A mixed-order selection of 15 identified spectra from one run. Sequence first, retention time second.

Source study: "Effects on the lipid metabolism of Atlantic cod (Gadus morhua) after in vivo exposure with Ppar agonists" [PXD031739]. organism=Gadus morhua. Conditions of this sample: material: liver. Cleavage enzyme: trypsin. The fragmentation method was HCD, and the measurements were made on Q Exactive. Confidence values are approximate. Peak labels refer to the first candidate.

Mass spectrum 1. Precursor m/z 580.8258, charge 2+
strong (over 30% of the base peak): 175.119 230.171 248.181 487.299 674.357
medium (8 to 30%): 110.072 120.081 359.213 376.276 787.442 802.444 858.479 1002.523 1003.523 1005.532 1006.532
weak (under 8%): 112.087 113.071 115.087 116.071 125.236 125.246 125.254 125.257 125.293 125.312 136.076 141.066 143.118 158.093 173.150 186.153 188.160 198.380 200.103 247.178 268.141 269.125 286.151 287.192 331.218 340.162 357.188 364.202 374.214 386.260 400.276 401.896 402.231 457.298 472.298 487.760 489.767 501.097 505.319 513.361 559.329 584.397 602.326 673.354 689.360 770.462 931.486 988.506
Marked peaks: y1 +R (175.119) | y3 +AQ (374.214) | y4 +I (487.299) | y5 +D (602.326) | y6 +S (689.360) | y7 +L (802.444) | b1 +(tmt)-E (359.213) | b2 +L (472.298) | b3 +S (559.329) | b4 +D (674.357) | b5 +I (787.442) | b6 +A (858.479) | y1-NH3 (158.093) | y2-NH3 (286.151) | y3-NH3 (357.188) | a1 (331.218) | Imm-R-NH3 (112.087) | intact tag (230.171)
Proposed peptides:
1. (tmt)-ELSDIAQR - 99%
Recorded at 37.4 min

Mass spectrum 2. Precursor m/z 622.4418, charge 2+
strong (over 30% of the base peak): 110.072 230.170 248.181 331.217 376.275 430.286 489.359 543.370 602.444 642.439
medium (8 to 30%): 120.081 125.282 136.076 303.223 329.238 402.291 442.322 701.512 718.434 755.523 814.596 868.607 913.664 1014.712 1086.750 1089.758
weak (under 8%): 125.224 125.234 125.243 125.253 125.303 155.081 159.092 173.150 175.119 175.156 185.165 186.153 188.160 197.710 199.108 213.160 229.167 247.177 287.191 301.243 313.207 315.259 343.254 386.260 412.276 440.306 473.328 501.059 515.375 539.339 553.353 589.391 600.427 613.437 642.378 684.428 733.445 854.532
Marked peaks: y1 +K(tmt) (376.275) | y2 +L (489.359) | y3 +I (602.444) | y4 +V (701.512) | y5 +L (814.596) | y6 +V (913.664) | b1 +(tmt)-T (331.217) | b2 +V (430.286) | b3 +L (543.370) | b4 +V (642.439) | b5 +I (755.523) | b6 +L (868.607) | b2-H2O (412.276) | a1 (303.223) | a2 (402.291) | a3 (515.375) | precursor-H2O(2+) (613.437) | VL-CO internal (185.165) | VL internal (213.160) | intact tag (230.170)
Proposed peptides:
1. (tmt)-TVLVILK(tmt) - 99%
Recorded at 69.4 min

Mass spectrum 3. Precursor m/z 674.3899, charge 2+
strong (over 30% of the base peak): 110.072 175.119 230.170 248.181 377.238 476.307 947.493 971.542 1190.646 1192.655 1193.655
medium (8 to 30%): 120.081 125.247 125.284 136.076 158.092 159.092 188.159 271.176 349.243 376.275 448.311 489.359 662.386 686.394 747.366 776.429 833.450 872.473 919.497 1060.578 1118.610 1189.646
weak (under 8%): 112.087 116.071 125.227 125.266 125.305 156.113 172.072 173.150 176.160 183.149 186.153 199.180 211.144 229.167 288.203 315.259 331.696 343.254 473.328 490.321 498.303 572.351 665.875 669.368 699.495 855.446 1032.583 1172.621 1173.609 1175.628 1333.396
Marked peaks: y1 +R (175.119) | y2 +L (288.203) | y5 +GNL (572.351) | y6 +N (686.394) | y7 +W (872.473) | y8 +V (971.542) | b1 +(tmt)-F (377.238) | b2 +V (476.307) | b3 +W (662.386) | b4 +N (776.429) | b5 +G (833.450) | b6 +N (947.493) | b7 +L (1060.578) | y1-NH3 (158.092) | y2-NH3 (271.176) | y4-NH3 (498.303) | y6-NH3 (669.368) | y7-NH3 (855.446) | a1 (349.243) | a2 (448.311) | a6 (919.497) | a7 (1032.583) | precursor-NH3(2+) (665.875) | Imm-R-NH3 (112.087) | Imm-F (120.081) | Imm-W (159.092) | intact tag (230.170)
Proposed peptides:
1. (tmt)-FVWNGNLLR - 99%
Recorded at 75.0 min

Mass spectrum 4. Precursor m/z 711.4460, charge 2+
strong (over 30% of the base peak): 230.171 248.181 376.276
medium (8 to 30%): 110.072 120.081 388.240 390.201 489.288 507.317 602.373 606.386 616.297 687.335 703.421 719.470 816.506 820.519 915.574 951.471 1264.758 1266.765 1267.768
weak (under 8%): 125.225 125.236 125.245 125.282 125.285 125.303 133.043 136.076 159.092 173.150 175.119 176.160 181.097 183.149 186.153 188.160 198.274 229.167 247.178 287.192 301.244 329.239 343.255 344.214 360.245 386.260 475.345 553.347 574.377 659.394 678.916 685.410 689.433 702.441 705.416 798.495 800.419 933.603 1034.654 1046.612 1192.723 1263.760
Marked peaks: y1 +K(tmt) (376.276) | y2 +M (507.317) | y3 +V (606.386) | y4 +L (719.470) | y5 +T (820.519) | y6 +I (933.603) | y7 +T (1034.654) | b1 +(tmt)-G (287.192) | b2 +T (388.240) | b3 +T (489.288) | b4 +I (602.373) | b5 +T (703.421) | b6 +L (816.506) | b7 +V (915.574) | b8 +M (1046.612) | b5-H2O (685.410) | b6-H2O (798.495) | a4 (574.377) | precursor-H2O(2+) (702.441) | intact tag (230.171)
Proposed peptides:
1. (tmt)-GTTITLVMK(tmt) - 99%
Recorded at 60.2 min

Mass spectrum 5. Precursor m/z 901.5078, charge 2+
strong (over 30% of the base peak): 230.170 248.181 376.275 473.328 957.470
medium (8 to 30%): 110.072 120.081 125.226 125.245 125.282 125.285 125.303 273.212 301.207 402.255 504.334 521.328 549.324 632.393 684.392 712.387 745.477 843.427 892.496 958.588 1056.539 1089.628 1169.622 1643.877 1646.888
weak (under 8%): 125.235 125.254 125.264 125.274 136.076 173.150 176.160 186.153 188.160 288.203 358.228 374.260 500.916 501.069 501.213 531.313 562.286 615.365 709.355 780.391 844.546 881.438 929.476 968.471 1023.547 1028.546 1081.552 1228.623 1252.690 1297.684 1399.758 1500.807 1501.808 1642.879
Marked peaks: y1 +K(tmt) (376.275) | y2 +Q (504.334) | y3 +Q (632.393) | y4 +L (745.477) | y5 +V (844.546) | y6 +N (958.588) | y7 +M (1089.628) | y8 +Y (1252.690) | y9 +F (1399.758) | y10 +T (1500.807) | b1 +(tmt)-A (301.207) | b2 +T (402.255) | b3 +F (549.324) | b4 +Y (712.387) | b5 +M (843.427) | b6 +N (957.470) | b7 +V (1056.539) | b8 +L (1169.622) | b9 +Q (1297.684) | y3-NH3 (615.365) | b3-H2O (531.313) | a1 (273.212) | a2 (374.260) | a3 (521.328) | a4 (684.392) | a6 (929.476) | a7 (1028.546) | precursor-NH3(2+) (892.496) | Imm-F (120.081) | Imm-Y (136.076) | intact tag (230.170) | y10+i (1501.808)
Proposed peptides:
1. (tmt)-ATFYMNVLQQK(tmt) at M+1 - 90%
Probably mixed in: (tmt)-TC(cam)AFATSLFTPK(tmt), 2+, precursor 901.50. Ions: y2 (473.328) | b3 (562.286) | b4 (709.355) | b5 (780.391) | b6 (881.438) | b7 (968.471) | b8 (1081.552) | b9 (1228.623)
Recorded at 73.4 min

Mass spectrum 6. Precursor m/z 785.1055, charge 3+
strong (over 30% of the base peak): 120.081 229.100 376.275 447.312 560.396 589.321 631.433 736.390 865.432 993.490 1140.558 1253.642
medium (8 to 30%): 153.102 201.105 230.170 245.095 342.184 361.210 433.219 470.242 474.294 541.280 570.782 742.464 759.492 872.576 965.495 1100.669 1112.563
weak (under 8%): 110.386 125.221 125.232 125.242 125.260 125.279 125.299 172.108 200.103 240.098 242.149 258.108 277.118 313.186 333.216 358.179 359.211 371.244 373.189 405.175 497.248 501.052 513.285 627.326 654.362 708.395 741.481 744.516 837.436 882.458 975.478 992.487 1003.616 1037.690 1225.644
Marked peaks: y1 +K(tmt) (376.275) | y2 +A (447.312) | y3 +I (560.396) | y4 +A (631.433) | y5 +Q (759.492) | y6 +L (872.576) | y7 +M (1003.616) | y8 +P (1100.669) | b1 +(tmt)-M (361.210) | b2 +L (474.294) | b3 +D (589.321) | b4 +F (736.390) | b5 +E (865.432) | b6 +Q (993.490) | b7 +F (1140.558) | b8 +L (1253.642) | y5-NH3 (742.464) | b6-H2O (975.478) | a1 (333.216) | a4 (708.395) | a5 (837.436) | a6 (965.495) | a7 (1112.563) | a8 (1225.644) | QA-CO internal (172.108) | QA internal (200.103) | PM-CO internal (201.105) | PM internal (229.100) | EQ-H2O internal (240.098) | LQ internal (242.149) | EQ internal (258.108) | FE internal (277.118) | LQA internal (313.186) | LPM internal (342.184) | MLQ internal (373.189) | FEQ internal (405.175) | PMLQ internal (470.242) | PMLQA internal (541.280) | PMLQAI internal (654.362) | Imm-F (120.081) | intact tag (230.170)
Proposed peptides:
1. (tmt)-MLDFEQFLPMLQAIAK(tmt) - 99%
Recorded at 95.4 min

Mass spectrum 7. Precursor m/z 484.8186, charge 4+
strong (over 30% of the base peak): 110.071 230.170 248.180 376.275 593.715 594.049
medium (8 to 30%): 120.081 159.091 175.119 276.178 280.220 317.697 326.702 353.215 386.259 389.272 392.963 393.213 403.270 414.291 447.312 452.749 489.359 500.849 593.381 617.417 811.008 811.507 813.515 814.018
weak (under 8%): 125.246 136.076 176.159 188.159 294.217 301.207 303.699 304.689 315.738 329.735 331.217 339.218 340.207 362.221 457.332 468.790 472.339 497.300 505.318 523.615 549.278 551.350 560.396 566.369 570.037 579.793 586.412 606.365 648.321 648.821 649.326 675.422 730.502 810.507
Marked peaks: y1 +K(tmt) (376.275) | y4(2+) +PLK(tmt) (472.339) | y5(2+) +G (500.849) | y6(2+) +M (566.369) | y8(2+) +AF (675.422) | b1(2+) +(tmt)-K(tmt) (294.217) | b2(2+) +A (329.735) | b3(2+) +F (403.270) | b4(2+) +M (468.790) | b5(2+) +G (497.300) | Imm-F (120.081) | intact tag (230.170)
Proposed peptides:
1. (tmt)-K(tmt)AFMGPLK(tmt)K(tmt) - 99%
Recorded at 43.9 min

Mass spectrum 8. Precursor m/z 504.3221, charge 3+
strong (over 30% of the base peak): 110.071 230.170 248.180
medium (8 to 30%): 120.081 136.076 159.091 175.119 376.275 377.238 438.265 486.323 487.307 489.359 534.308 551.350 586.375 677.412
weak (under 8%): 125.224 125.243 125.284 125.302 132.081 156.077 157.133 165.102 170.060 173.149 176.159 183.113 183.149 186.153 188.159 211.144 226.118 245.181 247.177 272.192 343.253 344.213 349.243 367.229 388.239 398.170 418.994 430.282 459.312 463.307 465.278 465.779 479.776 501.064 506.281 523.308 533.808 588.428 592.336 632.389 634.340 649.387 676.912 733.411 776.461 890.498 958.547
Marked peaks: y1 +K(tmt) (376.275) | y2 +L (489.359) | y2(2+) (245.181) | y3 +V (588.428) | b1 +(tmt)-H (367.229) | b2 +A (438.265) | b3 +L (551.350) | b6 +PAG (776.461) | PAG internal (226.118) | Imm-H (110.071) | Imm-F (120.081) | intact tag (230.170)
Proposed peptides:
1. (tmt)-HALPAGFVLK(tmt) - 99%
Recorded at 53.8 min

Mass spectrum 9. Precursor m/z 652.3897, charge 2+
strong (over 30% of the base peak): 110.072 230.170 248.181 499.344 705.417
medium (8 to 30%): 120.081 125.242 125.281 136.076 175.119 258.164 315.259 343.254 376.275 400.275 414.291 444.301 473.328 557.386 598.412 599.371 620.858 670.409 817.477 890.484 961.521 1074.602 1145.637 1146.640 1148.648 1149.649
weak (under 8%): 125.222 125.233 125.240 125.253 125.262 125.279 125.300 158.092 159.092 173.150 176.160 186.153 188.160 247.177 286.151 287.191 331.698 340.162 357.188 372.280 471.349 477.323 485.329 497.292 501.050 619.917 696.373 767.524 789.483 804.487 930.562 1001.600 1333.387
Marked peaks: y1 +R (175.119) | y8 (890.484) | y9 +A (961.521) | b1 +(tmt)-L (343.254) | b2 +A (414.291) | b3 +A (485.329) | b4 +N (599.371) | b5 +A (670.409) | b6 +F (817.477) | b7 +L (930.562) | b8 +A (1001.600) | y1-NH3 (158.092) | y2-NH3 (286.151) | y3-NH3 (357.188) | a1 (315.259) | a6 (789.483) | Imm-F (120.081) | intact tag (230.170)
Proposed peptides:
1. (tmt)-LAANAFLAQR - 99%
Recorded at 57.0 min

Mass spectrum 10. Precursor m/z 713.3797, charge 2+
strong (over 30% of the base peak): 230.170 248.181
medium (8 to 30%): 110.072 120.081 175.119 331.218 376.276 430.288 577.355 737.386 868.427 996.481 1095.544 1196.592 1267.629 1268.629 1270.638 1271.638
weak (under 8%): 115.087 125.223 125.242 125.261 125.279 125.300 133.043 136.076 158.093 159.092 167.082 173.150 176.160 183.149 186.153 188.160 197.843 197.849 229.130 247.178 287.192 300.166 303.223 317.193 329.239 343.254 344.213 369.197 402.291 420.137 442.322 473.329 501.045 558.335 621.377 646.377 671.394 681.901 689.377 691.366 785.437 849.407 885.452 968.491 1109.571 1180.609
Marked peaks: y1 +R (175.119) | y3 +AA (317.193) | y5 +QL (558.335) | y6 +M (689.377) | y7 +C(cam) (849.407) | y9 +VF (1095.544) | b1 +(tmt)-T (331.218) | b2 +V (430.288) | b3 +F (577.355) | b4 +C(cam) (737.386) | b5 +M (868.427) | b6 +Q (996.481) | b7 +L (1109.571) | b8 +A (1180.609) | y1-NH3 (158.093) | y2-NH3 (229.130) | y3-NH3 (300.166) | a1 (303.223) | a2 (402.291) | a6 (968.491) | C(cam)MQ internal (420.137) | Imm-F (120.081) | Imm-C(cam) (133.043) | intact tag (230.170)
Proposed peptides:
1. (tmt)-TVFC(cam)MQLAAR - 99%
Recorded at 61.5 min

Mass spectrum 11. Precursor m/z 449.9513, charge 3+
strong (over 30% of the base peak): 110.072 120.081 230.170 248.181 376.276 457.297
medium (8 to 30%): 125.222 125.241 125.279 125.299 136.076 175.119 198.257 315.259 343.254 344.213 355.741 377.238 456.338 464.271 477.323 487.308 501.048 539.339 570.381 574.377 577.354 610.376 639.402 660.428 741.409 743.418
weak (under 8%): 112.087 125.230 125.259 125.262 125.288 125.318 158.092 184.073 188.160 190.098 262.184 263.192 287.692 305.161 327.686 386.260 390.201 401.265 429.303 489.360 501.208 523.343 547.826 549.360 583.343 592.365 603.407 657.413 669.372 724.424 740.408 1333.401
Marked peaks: y1 +K(tmt) (376.276) | y2 +T (477.323) | y3 +P (574.377) | y3(2+) (287.692) | b1 +(tmt)-I (343.254) | b2 +L (456.338) | b3 +F (603.407) | b4 +G (660.428) | a1 (315.259) | Imm-F (120.081) | intact tag (230.170)
Proposed peptides:
1. (tmt)-ILFGNPTK(tmt) - 99%
Recorded at 62.1 min

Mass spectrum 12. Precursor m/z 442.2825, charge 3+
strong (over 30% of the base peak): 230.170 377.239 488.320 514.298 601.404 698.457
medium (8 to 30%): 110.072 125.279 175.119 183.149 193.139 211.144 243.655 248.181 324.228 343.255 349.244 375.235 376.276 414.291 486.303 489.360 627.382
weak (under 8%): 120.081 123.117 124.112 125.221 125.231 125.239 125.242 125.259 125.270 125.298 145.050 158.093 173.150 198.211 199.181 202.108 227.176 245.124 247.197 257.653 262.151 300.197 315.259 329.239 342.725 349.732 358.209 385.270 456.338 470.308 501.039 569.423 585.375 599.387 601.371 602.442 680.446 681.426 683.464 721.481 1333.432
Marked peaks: y1 +R (175.119) | y2 +S (262.151) | y3 +L (375.235) | y4 +L (488.320) | y5 +L (601.404) | y6 +P (698.457) | y6(2+) (349.732) | b1 +(tmt)-F (377.239) | b2 +H (514.298) | b2(2+) (257.653) | b3 +I (627.382) | y1-NH3 (158.093) | y2-NH3 (245.124) | y3-NH3 (358.209) | y4-H2O (470.308) | y6-H2O (680.446) | y6-NH3 (681.426) | a1 (349.244) | a2 (486.303) | a3 (599.387) | IP-CO internal (183.149) | LL-CO internal (199.181) | IP internal (211.144) | LL internal (227.176) | IPL internal (324.228) | Imm-H (110.072) | Imm-F (120.081) | intact tag (230.170)
Proposed peptides:
1. (tmt)-FHIPLLLSR - 99%
Recorded at 70.9 min

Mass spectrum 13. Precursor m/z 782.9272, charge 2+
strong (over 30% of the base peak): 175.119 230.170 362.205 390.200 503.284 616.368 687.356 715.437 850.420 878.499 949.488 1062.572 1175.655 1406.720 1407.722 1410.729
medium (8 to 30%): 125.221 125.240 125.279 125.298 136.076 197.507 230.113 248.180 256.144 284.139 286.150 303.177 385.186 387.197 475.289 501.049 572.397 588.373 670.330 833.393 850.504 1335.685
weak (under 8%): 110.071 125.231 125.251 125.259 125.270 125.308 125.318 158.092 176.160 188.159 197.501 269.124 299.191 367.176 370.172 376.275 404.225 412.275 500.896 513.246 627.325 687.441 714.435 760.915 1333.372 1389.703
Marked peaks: y1 +R (175.119) | y2 +Q (303.177) | y3 +T (404.225) | y5 +PW (687.356) | y6 +Y (850.420) | y7 +V (949.488) | y8 +I (1062.572) | y9 +L (1175.655) | b1 +(tmt)-C(cam) (390.200) | b2 +L (503.284) | b3 +I (616.368) | b4 +V (715.437) | b5 +Y (878.499) | y1-NH3 (158.092) | y2-NH3 (286.150) | y3-NH3 (387.197) | y5-NH3 (670.330) | y6-NH3 (833.393) | a1 (362.205) | a2 (475.289) | a3 (588.373) | a4 (687.441) | a5 (850.504) | TQ internal (230.113) | PW-CO internal (256.144) | PW internal (284.139) | PWT-H2O internal (367.176) | PWT internal (385.186) | PWTQ internal (513.246) | Imm-Y (136.076) | intact tag (230.170)
Proposed peptides:
1. (tmt)-C(cam)LIVYPWTQR - 99%
Recorded at 72.7 min

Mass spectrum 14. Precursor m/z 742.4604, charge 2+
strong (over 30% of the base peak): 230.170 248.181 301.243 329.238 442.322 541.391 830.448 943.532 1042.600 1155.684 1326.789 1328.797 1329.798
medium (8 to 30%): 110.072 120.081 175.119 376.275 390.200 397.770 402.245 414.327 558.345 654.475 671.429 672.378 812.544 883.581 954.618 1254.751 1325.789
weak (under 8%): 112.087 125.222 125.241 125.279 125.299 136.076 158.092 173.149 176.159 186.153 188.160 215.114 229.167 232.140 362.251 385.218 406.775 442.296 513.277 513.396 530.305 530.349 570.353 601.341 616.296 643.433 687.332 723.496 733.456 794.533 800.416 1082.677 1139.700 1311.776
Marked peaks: y1 +R (175.119) | y2 +G (232.140) | y4 +GI (402.245) | y5 +Q (530.305) | y6 +A (601.341) | y7 +A (672.378) | y9 +SA (830.448) | y10 +L (943.532) | y11 +V (1042.600) | y12 +I (1155.684) | b1 +(tmt)-V (329.238) | b2 +I (442.322) | b3 +V (541.391) | b4 +L (654.475) | b6 +SA (812.544) | b7 +A (883.581) | b8 +A (954.618) | b9 +Q (1082.677) | b10 +G (1139.700) | y1-NH3 (158.092) | y2-NH3 (215.114) | y4-NH3 (385.218) | y5-NH3 (513.277) | b5-H2O (723.496) | b6-H2O (794.533) | a1 (301.243) | a2 (414.327) | a3 (513.396) | precursor-H2O(2+) (733.456) | Imm-R-NH3 (112.087) | intact tag (230.170)
Proposed peptides:
1. (tmt)-VIVLSAAAQGIGR - 99%
Recorded at 65.5 min

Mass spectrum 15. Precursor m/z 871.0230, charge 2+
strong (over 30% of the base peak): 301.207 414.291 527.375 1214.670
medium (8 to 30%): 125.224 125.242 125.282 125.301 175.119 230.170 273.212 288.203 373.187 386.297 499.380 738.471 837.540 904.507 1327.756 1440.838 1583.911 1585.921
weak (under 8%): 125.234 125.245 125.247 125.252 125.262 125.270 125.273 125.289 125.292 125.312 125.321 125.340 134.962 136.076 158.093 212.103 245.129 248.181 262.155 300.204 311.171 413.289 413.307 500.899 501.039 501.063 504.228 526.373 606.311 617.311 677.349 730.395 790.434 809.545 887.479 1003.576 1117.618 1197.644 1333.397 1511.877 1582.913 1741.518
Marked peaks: y1 +R (175.119) | y2 +L (288.203) | y7 (904.507) | y8 +V (1003.576) | y9 +N (1117.618) | y10 +P (1214.670) | y11 +I (1327.756) | y12 +L (1440.838) | b1 +(tmt)-A (301.207) | b2 +L (414.291) | b3 +I (527.375) | b5 +PN (738.471) | b6 +V (837.540) | y1-NH3 (158.093) | y6-NH3 (790.434) | y7-NH3 (887.479) | y10-NH3 (1197.644) | a1 (273.212) | a2 (386.297) | a3 (499.380) | a6 (809.545) | PN internal (212.103) | PF internal (245.129) | PNV internal (311.171) | PFQ internal (373.187) | PFQM internal (504.228) | PFQML internal (617.311) | PFQMLL internal (730.395) | intact tag (230.170)
Proposed peptides:
1. (tmt)-ALIPNVPFQMLLR - 99%
Recorded at 86.3 min